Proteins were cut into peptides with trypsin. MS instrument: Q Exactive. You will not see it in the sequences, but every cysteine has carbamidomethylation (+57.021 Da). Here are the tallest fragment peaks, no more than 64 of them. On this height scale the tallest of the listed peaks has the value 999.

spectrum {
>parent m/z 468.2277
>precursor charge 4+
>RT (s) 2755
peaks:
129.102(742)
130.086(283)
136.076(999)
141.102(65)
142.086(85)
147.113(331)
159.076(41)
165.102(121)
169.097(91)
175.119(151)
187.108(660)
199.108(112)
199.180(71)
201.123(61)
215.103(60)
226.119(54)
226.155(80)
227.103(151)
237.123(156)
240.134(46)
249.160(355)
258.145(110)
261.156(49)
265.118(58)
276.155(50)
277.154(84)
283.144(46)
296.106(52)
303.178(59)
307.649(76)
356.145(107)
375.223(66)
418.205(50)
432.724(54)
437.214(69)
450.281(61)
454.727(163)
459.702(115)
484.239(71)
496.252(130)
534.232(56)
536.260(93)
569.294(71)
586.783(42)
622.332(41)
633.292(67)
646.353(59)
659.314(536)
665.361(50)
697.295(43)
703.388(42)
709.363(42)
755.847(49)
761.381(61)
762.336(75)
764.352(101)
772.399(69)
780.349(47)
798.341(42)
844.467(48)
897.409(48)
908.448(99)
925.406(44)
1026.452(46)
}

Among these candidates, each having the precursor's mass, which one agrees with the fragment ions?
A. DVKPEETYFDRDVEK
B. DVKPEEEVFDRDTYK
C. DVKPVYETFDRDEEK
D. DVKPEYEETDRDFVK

Answer: A
Matched b and y ions stand at 12 for A, 5 for B, 4 for C and 4 for D.

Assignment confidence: firm, 99%
Ion assignments:
147.113 y1
276.155 y2
375.223 y3
646.353 y5
761.381 y6
908.448 y7
454.727 y7 2+
536.260 y8 2+
586.783 y9 2+
764.352 y12 2+
215.103 b2
569.294 b5
129.102 y1-H2O
130.086 y1-NH3
258.145 y2-H2O
187.108 a2
199.108 internal PE-CO
226.155 internal KP
227.103 internal PE
237.123 internal TY-CO
265.118 internal TY
356.145 internal PEE
484.239 internal KPEE
534.232 internal FDRD
136.076 Imm-Y